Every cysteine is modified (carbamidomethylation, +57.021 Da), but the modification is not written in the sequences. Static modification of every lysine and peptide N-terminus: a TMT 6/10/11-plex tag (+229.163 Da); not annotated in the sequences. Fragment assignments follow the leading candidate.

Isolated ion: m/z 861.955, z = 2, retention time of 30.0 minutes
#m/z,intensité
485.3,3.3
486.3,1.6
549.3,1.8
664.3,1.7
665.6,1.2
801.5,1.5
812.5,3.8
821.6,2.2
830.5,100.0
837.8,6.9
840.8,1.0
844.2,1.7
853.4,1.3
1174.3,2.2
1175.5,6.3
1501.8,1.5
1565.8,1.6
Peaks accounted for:
549.3 → b3
664.3 → y3
Candidates:
1. M(ox)GDSGGPLVCQK - 0.25
2. other - 0.75
Neutral mass: 1721.895 Da

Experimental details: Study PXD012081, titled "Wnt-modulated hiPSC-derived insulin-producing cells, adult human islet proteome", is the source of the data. Source species: Homo sapiens. Recorded for this sample: run type: fraction series; material: hiPSC-derived pancreatic endocrine cells and adult pancreatic islets (mixed in TMT pool); extract: basic pH reversed-phase peptide fraction. Enzymatic digestion was performed using trypsin. Mass spectrometer Orbitrap Fusion, fragmentation CID. The fragment scans are low resolution (about ±0.5 m/z).